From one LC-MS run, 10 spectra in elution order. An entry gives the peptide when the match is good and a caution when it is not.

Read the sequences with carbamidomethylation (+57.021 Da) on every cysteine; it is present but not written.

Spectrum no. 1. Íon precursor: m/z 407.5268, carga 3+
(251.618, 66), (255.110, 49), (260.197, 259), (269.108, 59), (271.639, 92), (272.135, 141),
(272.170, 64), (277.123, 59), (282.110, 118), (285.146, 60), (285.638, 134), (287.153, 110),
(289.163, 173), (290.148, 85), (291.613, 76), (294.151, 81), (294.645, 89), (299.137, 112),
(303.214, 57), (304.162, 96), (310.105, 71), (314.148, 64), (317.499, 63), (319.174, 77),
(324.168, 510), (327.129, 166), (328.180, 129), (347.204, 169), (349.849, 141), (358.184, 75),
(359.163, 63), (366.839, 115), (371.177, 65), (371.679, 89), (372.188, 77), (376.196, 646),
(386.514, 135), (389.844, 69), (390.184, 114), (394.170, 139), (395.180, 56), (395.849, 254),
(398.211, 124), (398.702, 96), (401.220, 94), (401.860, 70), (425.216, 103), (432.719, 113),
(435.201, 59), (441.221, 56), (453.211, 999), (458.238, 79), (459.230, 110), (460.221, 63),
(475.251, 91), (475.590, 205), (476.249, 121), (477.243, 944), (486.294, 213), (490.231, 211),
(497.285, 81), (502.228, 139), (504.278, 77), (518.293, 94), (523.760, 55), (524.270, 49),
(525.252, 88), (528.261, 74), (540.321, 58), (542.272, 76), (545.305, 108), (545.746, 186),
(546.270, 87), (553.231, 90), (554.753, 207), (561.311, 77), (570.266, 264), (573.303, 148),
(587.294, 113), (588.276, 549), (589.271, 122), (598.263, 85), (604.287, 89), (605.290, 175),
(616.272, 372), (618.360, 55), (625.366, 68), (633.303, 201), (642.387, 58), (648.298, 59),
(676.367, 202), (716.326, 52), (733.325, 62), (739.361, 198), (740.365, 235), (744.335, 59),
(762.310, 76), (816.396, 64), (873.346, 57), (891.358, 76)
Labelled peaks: 289.16: y2, 376.20: y3, 477.24: y4, 324.17: b3, 453.21: b4, 616.27: b5, 744.34: b6, 272.14: y2-NH3, 358.18: y3-H2O, 459.23: y4-H2O, 460.22: y4-NH3, 587.29: y5-H2O, 588.28: y5-NH3, 294.15: y5-H2O(2+), 294.65: y5-NH3(2+), 490.23: y8-NH3(2+), 435.20: b4-H2O, 598.26: b5-H2O, 425.22: a4
Proposed sequence: SHVEYQTSNR
Conf.: 0.99
Other contenders: none in contention
Intensity explained: 38%
Order not fixed by the main ion series: S1-V3, N9-R10

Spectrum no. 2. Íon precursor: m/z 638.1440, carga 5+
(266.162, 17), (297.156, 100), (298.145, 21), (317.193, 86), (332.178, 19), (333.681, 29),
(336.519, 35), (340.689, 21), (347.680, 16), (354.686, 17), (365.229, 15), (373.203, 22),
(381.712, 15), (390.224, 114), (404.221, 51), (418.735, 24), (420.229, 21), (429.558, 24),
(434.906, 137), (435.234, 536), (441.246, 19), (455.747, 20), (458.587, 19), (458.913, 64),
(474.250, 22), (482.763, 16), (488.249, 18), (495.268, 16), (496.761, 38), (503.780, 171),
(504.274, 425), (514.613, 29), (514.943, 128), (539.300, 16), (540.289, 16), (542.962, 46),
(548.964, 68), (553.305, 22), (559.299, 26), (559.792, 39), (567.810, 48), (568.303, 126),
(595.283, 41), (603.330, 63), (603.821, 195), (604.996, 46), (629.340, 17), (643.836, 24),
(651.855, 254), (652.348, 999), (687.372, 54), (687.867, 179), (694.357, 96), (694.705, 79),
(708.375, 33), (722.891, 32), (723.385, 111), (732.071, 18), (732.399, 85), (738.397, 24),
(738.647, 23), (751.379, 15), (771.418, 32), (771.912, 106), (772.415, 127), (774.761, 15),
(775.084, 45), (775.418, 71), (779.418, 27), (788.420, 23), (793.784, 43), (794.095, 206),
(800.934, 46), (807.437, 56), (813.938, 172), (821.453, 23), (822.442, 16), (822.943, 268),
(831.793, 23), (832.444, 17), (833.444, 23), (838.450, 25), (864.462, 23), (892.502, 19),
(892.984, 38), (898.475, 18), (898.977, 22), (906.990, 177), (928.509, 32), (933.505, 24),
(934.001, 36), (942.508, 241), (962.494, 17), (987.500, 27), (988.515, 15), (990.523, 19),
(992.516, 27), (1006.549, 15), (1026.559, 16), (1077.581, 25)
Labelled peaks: 317.19: y3, 420.23: y8(2+), 455.75: y9(2+), 504.27: y10(2+), 336.52: y10(3+), 568.30: y11(2+), 603.82: y12(2+), 652.35: y13(2+), 435.23: y13(3+), 687.87: y14(2+), 458.91: y14(3+), 723.39: y15(2+), 771.91: y16(2+), 514.94: y16(3+), 822.44: y17(2+), 694.71: y21(3+), 732.40: y22(3+), 775.08: y23(3+), 794.10: y24(3+), 831.79: y25(3+), 365.23: b3, 595.28: b5, 298.15: b5(2+), 694.36: b6, 347.68: b6(2+), 807.44: b7, 404.22: b7(2+), 864.46: b8, 992.52: b9, 496.76: b9(2+), 553.31: b10(2+), 772.42: b14(2+), 822.94: b15(2+), 548.96: b15(3+), 906.99: b17(2+), 605.00: b17(3+), 942.51: b18(2+), 1026.56: b20(2+), 990.52: y10-NH3, 559.79: y11-NH3(2+), 643.84: y13-NH3(2+), 488.25: b9-NH3(2+), 813.94: b15-H2O(2+), 898.48: b17-NH3(2+), 933.51: b18-H2O(2+), 934.00: b18-NH3(2+), 266.16: internal HK, 297.16: internal PAQ, 775.42: y23(3+)+i, 898.98: b17-NH3(2+)+i
Proposed sequence: VHKDDVLGQLNRPATPAAPAQPAGPRPN[Deamidated]AAR
Conf.: 0.95
Other contenders: none in contention
Intensity explained: 74%
Order not fixed by the main ion series: V1-K3, N11-A14, G24-N28, A29-R31

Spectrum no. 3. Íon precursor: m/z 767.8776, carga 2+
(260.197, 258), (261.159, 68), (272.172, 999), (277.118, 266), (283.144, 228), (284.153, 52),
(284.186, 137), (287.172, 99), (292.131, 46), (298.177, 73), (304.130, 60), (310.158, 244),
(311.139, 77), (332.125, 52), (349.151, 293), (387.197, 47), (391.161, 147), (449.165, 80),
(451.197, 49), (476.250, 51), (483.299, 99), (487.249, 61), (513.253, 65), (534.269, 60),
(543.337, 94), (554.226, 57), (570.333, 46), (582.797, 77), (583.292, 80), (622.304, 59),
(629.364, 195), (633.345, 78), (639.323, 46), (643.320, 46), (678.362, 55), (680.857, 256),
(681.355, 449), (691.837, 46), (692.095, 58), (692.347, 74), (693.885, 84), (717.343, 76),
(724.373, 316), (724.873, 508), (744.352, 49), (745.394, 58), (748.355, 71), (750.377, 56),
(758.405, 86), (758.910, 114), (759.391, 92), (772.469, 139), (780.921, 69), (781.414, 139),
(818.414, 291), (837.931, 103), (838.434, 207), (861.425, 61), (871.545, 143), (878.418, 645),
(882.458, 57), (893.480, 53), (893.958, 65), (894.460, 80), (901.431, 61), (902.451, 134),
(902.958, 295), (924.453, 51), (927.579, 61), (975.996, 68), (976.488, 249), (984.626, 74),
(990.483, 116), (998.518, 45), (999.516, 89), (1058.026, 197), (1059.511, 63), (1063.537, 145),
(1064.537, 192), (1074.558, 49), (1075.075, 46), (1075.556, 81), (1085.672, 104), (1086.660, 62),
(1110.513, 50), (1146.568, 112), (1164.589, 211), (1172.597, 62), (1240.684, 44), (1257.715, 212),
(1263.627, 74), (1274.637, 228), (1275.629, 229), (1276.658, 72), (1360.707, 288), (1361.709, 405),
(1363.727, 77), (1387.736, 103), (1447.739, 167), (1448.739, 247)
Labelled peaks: 272.17: y2, 387.20: y3, 534.27: y4, 633.35: y5, 818.41: y7, 1172.60: y8, 292.13: b3, 717.34: b5
Proposed sequence: GFSAK[Biotin]GQVFDPR
Conf.: 0.40
Other contenders: none in contention

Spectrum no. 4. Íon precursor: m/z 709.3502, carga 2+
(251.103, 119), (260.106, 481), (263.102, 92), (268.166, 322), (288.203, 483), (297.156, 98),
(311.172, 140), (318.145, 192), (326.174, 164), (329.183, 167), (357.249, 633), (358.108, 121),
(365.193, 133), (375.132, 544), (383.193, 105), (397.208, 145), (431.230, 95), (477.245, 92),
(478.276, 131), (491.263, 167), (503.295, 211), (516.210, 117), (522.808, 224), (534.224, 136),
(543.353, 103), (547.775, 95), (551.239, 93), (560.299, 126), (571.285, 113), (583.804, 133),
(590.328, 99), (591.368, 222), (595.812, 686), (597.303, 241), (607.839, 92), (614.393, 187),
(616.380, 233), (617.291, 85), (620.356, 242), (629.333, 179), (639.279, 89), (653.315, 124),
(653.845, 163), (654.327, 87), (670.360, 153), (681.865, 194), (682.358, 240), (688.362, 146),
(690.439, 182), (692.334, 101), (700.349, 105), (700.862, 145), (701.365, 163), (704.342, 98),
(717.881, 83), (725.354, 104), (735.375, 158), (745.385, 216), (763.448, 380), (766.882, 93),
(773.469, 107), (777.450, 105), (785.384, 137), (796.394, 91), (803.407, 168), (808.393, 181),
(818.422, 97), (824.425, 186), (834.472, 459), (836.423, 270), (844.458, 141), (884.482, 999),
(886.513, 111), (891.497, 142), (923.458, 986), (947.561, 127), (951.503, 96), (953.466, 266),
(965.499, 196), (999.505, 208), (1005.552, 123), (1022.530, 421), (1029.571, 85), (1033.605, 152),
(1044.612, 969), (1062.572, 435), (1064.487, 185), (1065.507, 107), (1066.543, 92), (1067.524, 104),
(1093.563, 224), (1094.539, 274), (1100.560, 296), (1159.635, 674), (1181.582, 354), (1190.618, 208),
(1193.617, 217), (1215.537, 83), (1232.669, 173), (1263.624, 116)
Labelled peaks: 288.20: y2, 884.48: y8, 999.51: y9, 1100.56: y10, 1263.62: y11, 318.15: b3, 534.22: b5, 516.21: b5-H2O, 700.35: p-H2O(2+)
Proposed sequence: GPYTDPAAELDLR
Conf.: 0.70
Other contenders: none in contention

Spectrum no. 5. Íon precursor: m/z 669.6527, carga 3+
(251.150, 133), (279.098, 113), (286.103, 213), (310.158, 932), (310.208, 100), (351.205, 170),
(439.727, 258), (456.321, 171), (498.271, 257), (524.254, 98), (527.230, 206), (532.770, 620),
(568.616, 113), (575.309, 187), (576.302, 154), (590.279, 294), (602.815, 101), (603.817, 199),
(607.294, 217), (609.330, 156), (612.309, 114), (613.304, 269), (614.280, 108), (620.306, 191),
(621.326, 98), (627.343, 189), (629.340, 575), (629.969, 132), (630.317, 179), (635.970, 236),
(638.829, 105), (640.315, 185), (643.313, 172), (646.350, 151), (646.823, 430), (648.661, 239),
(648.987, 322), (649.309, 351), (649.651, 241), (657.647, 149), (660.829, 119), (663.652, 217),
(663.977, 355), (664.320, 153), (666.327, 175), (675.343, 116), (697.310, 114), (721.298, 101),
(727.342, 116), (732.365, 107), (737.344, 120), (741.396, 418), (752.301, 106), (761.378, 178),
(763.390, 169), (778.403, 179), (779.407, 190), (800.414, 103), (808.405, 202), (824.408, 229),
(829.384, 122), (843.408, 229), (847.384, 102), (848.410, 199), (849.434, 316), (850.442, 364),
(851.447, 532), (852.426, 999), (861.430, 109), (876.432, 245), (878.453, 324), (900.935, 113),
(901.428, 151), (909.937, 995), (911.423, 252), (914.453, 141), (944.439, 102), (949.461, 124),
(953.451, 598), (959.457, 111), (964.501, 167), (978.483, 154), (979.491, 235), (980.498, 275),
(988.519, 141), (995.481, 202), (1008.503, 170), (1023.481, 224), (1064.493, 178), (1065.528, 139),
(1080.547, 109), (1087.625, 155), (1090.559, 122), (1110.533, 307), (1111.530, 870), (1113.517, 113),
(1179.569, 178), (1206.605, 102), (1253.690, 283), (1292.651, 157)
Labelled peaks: 351.21: y3, 498.27: y4, 613.30: y5, 741.40: y6, 878.45: y7, 439.73: y7(2+), 532.77: y8(2+), 1179.57: y9, 590.28: y9(2+), 1292.65: y10, 646.82: y10(2+), 852.43: y12(2+), 568.62: y12(3+), 909.94: y13(2+), 953.45: y14(2+), 635.97: y14(3+), 861.43: y7-NH3, 524.25: y8-NH3(2+), 843.41: y12-H2O(2+), 900.94: y13-H2O(2+), 901.43: y13-NH3(2+), 944.44: y14-H2O(2+), 286.10: b3-H2O, 697.31: b5-H2O, 663.65: p-H2O(3+), 663.98: p-NH3(3+), 527.23: internal DGK[Biotin], 640.32: internal DGK[Biotin]I
Proposed sequence: TSDGK[Biotin]IDWHKDFFGK
Conf.: 0.90
Other contenders: none in contention
Intensity explained: 37%
Order not fixed by the main ion series: G4-K5, F13-K15

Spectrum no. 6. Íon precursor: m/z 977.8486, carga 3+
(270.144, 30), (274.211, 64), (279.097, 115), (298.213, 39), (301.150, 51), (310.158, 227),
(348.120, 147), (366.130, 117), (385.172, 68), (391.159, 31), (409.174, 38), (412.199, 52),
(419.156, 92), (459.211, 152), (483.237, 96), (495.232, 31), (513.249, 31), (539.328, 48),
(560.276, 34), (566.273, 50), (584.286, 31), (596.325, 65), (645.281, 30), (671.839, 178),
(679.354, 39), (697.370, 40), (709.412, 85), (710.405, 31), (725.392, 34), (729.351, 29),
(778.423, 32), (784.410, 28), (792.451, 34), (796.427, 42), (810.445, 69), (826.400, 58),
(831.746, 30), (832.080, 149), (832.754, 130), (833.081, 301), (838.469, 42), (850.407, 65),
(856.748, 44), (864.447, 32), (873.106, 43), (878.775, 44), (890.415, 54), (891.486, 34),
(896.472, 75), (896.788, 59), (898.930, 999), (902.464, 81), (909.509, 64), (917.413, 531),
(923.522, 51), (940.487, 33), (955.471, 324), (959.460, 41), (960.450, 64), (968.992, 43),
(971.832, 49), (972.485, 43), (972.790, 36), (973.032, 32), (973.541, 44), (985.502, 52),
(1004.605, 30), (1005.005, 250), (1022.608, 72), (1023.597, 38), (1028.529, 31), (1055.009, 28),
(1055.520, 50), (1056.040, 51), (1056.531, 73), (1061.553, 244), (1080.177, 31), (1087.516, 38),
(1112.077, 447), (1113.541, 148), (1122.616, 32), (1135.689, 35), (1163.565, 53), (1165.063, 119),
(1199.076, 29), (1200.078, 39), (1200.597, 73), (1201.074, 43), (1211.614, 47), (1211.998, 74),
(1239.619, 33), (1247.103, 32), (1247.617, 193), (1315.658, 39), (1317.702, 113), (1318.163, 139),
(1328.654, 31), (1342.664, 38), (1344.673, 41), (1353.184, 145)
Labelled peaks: 1342.66: y12, 671.84: y12(2+), 729.35: y13(2+), 850.41: y16(2+), 898.93: y17(2+), 955.47: y18(2+), 1005.01: y19(2+), 1061.55: y20(2+), 1112.08: y21(2+), 1353.18: y24(2+), 902.46: y24(3+), 298.21: b3, 709.41: b5, 810.45: b6, 1022.61: b8, 1135.69: b9, 483.24: y4-NH3, 890.42: y17-NH3(2+), 1344.67: y24-NH3(2+), 792.45: b6-H2O, 1004.61: b8-H2O, 971.83: p-H2O(3+), 513.25: internal GK[Biotin]T, 584.29: internal AGK[Biotin]T, 596.33: internal IAGK[Biotin]
Proposed sequence: IIAGK[Biotin]TLVIPGANDGFEANAPRPMPR
Conf.: 0.40
Other contenders: none in contention

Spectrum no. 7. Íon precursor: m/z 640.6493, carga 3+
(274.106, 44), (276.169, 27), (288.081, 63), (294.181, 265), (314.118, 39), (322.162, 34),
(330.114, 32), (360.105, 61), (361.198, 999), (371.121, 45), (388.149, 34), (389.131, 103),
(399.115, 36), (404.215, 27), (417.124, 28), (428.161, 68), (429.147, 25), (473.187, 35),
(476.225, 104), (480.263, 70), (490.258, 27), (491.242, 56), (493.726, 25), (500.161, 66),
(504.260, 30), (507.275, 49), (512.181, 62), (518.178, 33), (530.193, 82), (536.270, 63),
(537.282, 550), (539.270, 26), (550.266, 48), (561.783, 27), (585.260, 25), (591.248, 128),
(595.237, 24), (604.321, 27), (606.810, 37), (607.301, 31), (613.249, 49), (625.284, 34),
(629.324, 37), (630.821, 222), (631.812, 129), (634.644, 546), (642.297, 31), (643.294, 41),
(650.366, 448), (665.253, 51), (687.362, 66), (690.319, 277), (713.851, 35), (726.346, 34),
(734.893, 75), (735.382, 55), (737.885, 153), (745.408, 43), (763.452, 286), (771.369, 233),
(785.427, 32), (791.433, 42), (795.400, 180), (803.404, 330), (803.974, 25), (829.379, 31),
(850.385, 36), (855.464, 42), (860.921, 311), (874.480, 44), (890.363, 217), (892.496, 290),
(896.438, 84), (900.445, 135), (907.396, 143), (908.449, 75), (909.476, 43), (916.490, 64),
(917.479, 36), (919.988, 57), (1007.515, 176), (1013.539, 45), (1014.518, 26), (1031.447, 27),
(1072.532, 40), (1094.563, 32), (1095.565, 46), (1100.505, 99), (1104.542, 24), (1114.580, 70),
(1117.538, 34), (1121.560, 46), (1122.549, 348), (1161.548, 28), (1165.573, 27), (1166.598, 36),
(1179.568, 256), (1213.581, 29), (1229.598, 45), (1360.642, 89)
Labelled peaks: -
Proposed sequence: none found

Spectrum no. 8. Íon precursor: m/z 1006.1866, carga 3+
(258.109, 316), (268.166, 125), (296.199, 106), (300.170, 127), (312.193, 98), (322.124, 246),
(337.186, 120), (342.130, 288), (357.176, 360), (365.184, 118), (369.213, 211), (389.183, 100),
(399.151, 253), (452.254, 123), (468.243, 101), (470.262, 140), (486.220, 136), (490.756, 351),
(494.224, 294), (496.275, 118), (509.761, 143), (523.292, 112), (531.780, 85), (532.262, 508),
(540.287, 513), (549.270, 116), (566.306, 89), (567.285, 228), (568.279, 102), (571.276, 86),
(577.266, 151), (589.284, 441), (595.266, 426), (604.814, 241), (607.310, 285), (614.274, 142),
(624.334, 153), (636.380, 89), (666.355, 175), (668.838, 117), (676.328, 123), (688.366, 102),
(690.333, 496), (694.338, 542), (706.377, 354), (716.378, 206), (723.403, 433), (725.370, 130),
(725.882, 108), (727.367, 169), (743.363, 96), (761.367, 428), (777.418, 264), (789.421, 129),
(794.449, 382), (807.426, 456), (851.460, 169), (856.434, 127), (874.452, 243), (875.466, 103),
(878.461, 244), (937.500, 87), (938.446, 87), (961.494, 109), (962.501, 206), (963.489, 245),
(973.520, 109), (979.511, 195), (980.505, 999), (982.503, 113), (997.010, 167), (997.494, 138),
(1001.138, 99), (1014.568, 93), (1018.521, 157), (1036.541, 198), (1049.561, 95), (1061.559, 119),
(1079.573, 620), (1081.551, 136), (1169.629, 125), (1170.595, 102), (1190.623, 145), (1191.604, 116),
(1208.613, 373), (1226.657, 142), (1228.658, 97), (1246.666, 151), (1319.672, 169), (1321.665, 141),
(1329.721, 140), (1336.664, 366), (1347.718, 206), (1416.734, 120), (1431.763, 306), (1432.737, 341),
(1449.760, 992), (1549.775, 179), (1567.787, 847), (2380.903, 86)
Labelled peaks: 322.12: y3, 532.26: y5, 589.28: y6, 690.33: y7, 761.37: y8, 874.45: y9, 973.52: y10, 1226.66: y13, 1567.79: y16, 624.33: b6, 723.40: b7, 851.46: b9, 980.51: b10, 1079.57: b11, 1208.61: b12, 1336.66: b13, 1449.76: b14, 571.28: y6-H2O, 743.36: y8-H2O, 856.43: y9-H2O, 1549.78: y16-H2O, 365.18: b4-NH3, 494.22: b5-NH3, 607.31: b6-NH3, 706.38: b7-NH3, 777.42: b8-NH3, 962.50: b10-H2O, 1061.56: b11-H2O, 1432.74: b14-NH3, 258.11: internal EQ, 268.17: internal GPL, 296.20: internal PVV, 312.19: internal PLT, 342.13: internal PED, 357.18: internal VEQ, 369.21: internal TGPL, 399.15: internal PEDG, 468.24: internal EQLP, 470.26: internal VEQL, 486.22: internal EVEQ, 496.28: internal PGVEL
Proposed sequence: QPGVELVAGEVEQLPEDGPVVIATGPLTSD
Conf.: 0.99
Other contenders: none in contention
Intensity explained: 55%
Order not fixed by the main ion series: Q1-L6, A8-G9, P15-D17, G18-V20, P26-L27, T28-D30

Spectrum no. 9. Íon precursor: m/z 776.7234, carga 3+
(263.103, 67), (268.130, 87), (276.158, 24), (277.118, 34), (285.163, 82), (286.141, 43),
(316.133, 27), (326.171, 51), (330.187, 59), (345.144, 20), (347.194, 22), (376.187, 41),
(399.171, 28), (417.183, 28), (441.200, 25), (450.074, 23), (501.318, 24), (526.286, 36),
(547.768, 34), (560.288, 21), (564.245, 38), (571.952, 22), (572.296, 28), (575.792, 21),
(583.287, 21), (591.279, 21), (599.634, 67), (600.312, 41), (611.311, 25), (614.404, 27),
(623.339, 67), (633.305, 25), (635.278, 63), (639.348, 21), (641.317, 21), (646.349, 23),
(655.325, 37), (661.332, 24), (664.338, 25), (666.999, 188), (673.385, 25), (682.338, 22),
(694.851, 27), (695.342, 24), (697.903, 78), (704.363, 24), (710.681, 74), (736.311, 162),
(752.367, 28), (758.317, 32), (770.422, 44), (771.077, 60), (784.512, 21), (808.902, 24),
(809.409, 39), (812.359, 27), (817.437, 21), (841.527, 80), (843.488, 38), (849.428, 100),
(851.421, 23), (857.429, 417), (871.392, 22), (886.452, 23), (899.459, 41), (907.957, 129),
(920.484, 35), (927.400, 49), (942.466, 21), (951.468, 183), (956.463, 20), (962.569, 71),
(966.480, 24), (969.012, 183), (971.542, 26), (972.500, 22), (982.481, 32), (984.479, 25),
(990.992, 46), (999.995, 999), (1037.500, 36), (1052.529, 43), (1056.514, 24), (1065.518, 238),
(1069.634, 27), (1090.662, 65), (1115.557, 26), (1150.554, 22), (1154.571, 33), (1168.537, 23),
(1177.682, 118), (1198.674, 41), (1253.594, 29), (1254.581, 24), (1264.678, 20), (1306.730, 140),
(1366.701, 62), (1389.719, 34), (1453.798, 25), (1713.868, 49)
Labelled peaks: -
Proposed sequence: unidentified

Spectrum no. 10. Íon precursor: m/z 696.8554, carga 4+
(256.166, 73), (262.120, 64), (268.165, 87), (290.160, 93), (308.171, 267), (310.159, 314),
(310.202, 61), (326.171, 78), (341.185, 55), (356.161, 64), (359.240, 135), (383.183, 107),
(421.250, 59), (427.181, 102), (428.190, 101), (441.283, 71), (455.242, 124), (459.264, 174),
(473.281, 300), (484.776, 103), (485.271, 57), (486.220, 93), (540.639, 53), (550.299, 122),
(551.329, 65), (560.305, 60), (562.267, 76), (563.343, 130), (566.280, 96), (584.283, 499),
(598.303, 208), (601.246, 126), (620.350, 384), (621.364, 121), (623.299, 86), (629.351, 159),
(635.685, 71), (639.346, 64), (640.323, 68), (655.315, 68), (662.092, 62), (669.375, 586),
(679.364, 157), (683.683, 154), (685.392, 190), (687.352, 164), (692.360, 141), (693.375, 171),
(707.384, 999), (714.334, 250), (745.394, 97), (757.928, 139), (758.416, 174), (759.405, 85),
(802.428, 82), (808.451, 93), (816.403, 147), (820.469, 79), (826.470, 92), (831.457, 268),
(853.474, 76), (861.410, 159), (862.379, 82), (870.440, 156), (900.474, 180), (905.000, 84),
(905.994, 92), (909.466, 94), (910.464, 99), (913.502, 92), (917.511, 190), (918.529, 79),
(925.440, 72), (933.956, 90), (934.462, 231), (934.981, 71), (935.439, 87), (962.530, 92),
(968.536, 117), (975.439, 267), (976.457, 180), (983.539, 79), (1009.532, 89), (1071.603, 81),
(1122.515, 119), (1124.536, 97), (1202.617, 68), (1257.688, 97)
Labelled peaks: 359.24: y3, 473.28: y4, 620.35: y5, 707.38: y6, 820.47: y7, 917.51: y8, 459.26: y8(2+), 1257.69: y11, 629.35: y11(2+), 757.93: y13(2+), 831.46: y14(2+), 905.00: y15(2+), 486.22: b2, 601.25: b3, 714.33: b4, 861.41: b5, 975.44: b6, 1122.52: b7, 933.96: b13(2+), 655.32: b14(3+), 870.44: b20(3+), 925.44: b13-NH3(2+), 692.36: p-NH3(4+), 326.17: internal DPL, 934.46: b13(2+)+i
Proposed sequence: MK[Biotin]DIFNFFEKPKDPLSFNAIR as its M+1 isotope
Conf.: 0.90
Other contenders: none in contention
Intensity explained: 39%
Order not fixed by the main ion series: M1-K2, E9-K10, P11-D13, A19-I20

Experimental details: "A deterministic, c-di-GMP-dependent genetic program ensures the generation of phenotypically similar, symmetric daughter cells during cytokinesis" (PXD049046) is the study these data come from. Source organism: Myxococcus xanthus. Experimental condition: material: cells; treatment: biotin 100 µM and cephalexin 35 µg/ml; time: 4 h; medium: 1% CTT liquid medium; extract: streptavidin enrichment of biotinylated proteins, on-bead tryptic digest. The sample was digested using trypsin. Acquisition: HCD on Orbitrap Exploris 480.